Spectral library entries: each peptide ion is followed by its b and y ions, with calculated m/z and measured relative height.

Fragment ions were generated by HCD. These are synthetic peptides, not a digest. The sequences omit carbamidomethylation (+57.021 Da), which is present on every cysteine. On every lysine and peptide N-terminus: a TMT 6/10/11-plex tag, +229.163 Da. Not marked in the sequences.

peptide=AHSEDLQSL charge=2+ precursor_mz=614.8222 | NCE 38
-----
[110.071] 1 = imm. H
[132.102] 6 = y1
[219.134] 8 = y2
[301.207] 6 = b1
[327.674] 8 = b4^2
[385.188] 100 = b5^2
[438.266] 13 = b2
[441.730] 11 = b6^2
[505.759] 4 = b7^2
[525.298] 5 = b3
[654.341] 6 = b4
[769.368] 41 = b5
[882.452] 12 = b6
[1010.510] 2 = b7
-----

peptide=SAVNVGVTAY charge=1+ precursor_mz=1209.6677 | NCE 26
-----
[317.202] 5 = b1
[388.239] 13 = b2
[487.308] 31 = b3
[601.351] 52 = b4
[609.324] 1 = y6
[700.419] 85 = b5
[723.367] 2 = y7
[757.441] 46 = b6
[856.509] 100 = b7
[957.557] 62 = b8
[1028.594] 63 = b9
-----

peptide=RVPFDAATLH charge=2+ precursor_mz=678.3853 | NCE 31
-----
[156.077] 100 = y1
[269.161] 17 = y2
[370.208] 6 = y3
[386.271] 6 = b1
[422.748] 13 = b5^2
[441.246] 2 = y4
[458.266] 4 = b6^2
[485.340] 4 = b2
[493.785] 10 = b7^2
[512.283] 12 = y5
[544.309] 30 = b8^2
[600.851] 20 = b9^2
[627.310] 1 = y6
[729.461] 1 = b4
[844.488] 25 = b5
[871.431] 2 = y8
[915.525] 3 = b6
[970.499] 2 = y9
[986.562] 6 = b7
[1087.610] 12 = b8
[1200.694] 21 = b9
-----

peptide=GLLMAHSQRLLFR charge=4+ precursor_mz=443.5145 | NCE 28
-----
[175.119] 6 = y1
[287.192] 4 = b1
[322.187] 3 = y2
[352.732] 1 = y5^2
[352.874] 43 = y8^3
[376.553] 19 = y9^3
[400.276] 59 = b2
[408.568] 5 = b9^3
[416.761] 7 = y6^2
[420.233] 15 = y10^3
[426.752] 4 = b6^2
[435.271] 4 = y3
[457.927] 3 = y11^3
[460.277] 74 = y7^2
[470.268] 2 = b7^2
[483.957] 2 = b11^3
[513.360] 83 = b3
[528.807] 94 = y8^2
[532.980] 2 = b12^3
[534.297] 1 = b8^2
[548.355] 4 = y4
[564.325] 100 = y9^2
[629.846] 50 = y10^2
[644.400] 31 = b4
[686.388] 3 = y11^2
[715.437] 19 = b5
-----

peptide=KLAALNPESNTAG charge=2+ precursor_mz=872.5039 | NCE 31
-----
[248.124] 6 = y3
[535.360] 100 = b6^2
[583.887] 12 = b7^2
[587.428] 21 = b1
[648.408] 68 = b8^2
[675.294] 26 = y7
[691.924] 47 = b9^2
[700.512] 14 = b2
[748.945] 43 = b10^2
[771.549] 20 = b3
[799.469] 25 = b11^2
[834.988] 21 = b12^2
[842.586] 27 = b4
[955.670] 35 = b5
[1069.713] 93 = b6
[1295.809] 14 = b8
[1382.841] 5 = b9
-----

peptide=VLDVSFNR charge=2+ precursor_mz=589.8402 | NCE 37
-----
[175.119] 56 = y1
[289.162] 5 = y2
[329.239] 29 = b1
[436.230] 3 = y3
[442.323] 13 = b2
[523.262] 9 = y4
[557.350] 93 = b3
[622.331] 100 = y5
[656.418] 31 = b4
[737.358] 16 = y6
[743.450] 48 = b5
[850.442] 36 = y7
[890.518] 10 = b6
-----

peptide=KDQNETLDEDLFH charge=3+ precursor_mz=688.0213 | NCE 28
-----
[156.077] 100 = y1
[303.145] 22 = y2
[351.731] 18 = b2^2
[415.760] 2 = b3^2
[416.229] 5 = y3
[472.782] 2 = b4^2
[531.256] 1 = y4
[537.303] 6 = b5^2
[587.827] 7 = b6^2
[644.369] 7 = b7^2
[660.299] 3 = y5
[701.883] 22 = b8^2
[766.404] 5 = b9^2
[823.917] 62 = b10^2
[880.459] 27 = b11^2
[953.994] 14 = b12^2
-----

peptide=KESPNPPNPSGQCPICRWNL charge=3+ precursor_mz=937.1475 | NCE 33
-----
[246.145] 1 = y2
[294.218] 2 = b1^2
[358.739] 11 = b2^2
[402.255] 16 = b3^2
[450.781] 2 = b4^2
[479.750] 2 = y7^2
[507.803] 100 = b5^2
[556.329] 37 = b6^2
[587.428] 6 = b1
[588.325] 4 = y4
[604.856] 3 = b7^2
[661.877] 35 = b8^2
[710.403] 2 = b9^2
[716.471] 8 = b2
[744.348] 10 = y12^2
[748.356] 7 = y5
[753.919] 3 = b10^2
[782.430] 2 = b11^2
[801.369] 1 = y13^2
[803.503] 10 = b3
[849.896] 3 = y14^2
[861.440] 2 = y6
[898.422] 47 = y15^2
[926.475] 4 = b13^2
[958.493] 17 = y7
[1014.598] 55 = b5
[1118.523] 7 = y8
[1246.582] 2 = y9
[1303.603] 6 = y10
[1322.747] 7 = b8
[1390.635] 3 = y11
[1487.688] 12 = y12
[1601.731] 2 = y13
[1698.784] 5 = y14
[1795.837] 1 = y15
-----

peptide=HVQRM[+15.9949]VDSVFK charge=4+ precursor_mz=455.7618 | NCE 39
-----
[184.118] 3 = b1^2
[250.824] 2 = b4^3
[262.176] 7 = y2^2
[297.682] 1 = b3^2
[299.836] 4 = b5^3
[332.859] 2 = b6^3
[367.229] 21 = b1
[371.201] 17 = b7^3
[375.732] 8 = b4^2
[376.276] 100 = y1
[400.212] 5 = b8^3
[449.250] 5 = b5^2
[466.298] 6 = b2
[498.784] 4 = b6^2
[523.344] 99 = y2
[556.298] 57 = b7^2
[594.356] 5 = b3
[599.814] 24 = b8^2
[622.413] 2 = y3
[649.348] 2 = b9^2
[709.445] 1 = y4
-----